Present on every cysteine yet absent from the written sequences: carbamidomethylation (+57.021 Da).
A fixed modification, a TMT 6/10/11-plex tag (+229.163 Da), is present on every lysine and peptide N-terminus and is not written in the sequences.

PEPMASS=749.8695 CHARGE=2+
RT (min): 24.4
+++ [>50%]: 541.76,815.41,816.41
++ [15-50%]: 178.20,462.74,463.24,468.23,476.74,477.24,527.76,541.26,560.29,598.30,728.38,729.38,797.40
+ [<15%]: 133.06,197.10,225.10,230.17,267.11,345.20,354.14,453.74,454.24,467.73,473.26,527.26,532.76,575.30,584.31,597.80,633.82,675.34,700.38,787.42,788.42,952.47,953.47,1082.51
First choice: DQSPASHEIATN, firm
Mods: only the fixed ones
Molecular formula: C59[13C]4H100N17[15N]O24
Calculated monoisotopic mass: 1497.7262 Da
Precursor error: -1.2 ppm
Cleavages seen: 9 of 11
Precursor neutral mass: 1497.724 Da
Cleavage: one end was not made by the enzyme
Order taken from the database: P4-A5, A10-T11
Peak labels: 815.41 (b6); 541.26 (b8 2+); 476.74 (b7 2+); 797.40 (b6-H2O); 560.29 (b3); 728.38 (b5); 467.73 (b7-H2O 2+); 787.42 (a6); 345.20 (b1); 700.38 (a5); 354.14 (int SHE); 473.26 (b2); 597.80 (b9 2+); 953.47 (b7 13C); 952.47 (b7); 230.17 (tag ion); 133.06 (y1)

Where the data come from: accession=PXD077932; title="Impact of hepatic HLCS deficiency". The material is from Mus musculus. Conditions of this sample: run type: fraction series; material: liver; genotype: Hlcs floxed; time: 24 h fasted; tmt mix: eGFP-injected control and iCre-injected Hlcs liver knockout; fraction: 16. Digestion: trypsin. Acquired on Orbitrap Fusion Lumos with HCD.